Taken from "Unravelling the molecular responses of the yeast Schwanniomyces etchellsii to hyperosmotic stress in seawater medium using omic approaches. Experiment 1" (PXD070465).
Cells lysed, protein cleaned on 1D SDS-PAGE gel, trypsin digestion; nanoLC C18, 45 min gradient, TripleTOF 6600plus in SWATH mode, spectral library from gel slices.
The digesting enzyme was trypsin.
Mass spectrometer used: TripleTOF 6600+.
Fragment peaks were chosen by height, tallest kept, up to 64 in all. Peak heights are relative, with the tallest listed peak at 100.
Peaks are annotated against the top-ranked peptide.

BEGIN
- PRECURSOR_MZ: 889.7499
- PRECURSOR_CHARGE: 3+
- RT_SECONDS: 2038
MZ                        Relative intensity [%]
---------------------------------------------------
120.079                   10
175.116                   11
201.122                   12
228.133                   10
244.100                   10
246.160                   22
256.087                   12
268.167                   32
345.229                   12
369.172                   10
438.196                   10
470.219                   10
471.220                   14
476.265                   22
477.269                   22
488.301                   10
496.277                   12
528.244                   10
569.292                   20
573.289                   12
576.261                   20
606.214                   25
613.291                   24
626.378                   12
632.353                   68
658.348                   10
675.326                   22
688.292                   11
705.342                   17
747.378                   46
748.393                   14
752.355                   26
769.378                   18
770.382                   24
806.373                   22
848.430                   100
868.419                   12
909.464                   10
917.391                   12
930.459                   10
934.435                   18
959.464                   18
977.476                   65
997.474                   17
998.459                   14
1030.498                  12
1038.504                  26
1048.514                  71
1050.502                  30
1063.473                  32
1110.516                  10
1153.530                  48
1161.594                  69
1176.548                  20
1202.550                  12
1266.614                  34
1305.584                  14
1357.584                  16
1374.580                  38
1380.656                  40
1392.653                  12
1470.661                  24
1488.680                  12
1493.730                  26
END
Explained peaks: 576.261 [y5], 675.326 [y6], 806.373 [y7], 934.435 [y8], 1063.473 [y9], 1176.548 [y10], 1305.584 [y11], 1392.653 [y12], 658.348 [b7], 917.391 [y8-NH3], 369.172 [b4-H2O], 470.219 [b5-H2O], 569.292 [b6-H2O]
Putative peptide: DASITVAGSSGLSESEIEQMVNDAEK
Posterior probability: 0.90
Not ruled out: n/a
PTMs: none; Molecular formula: C108H179N29O47S; Precursor mass error: +1.9 ppm; Intensity explained: 15%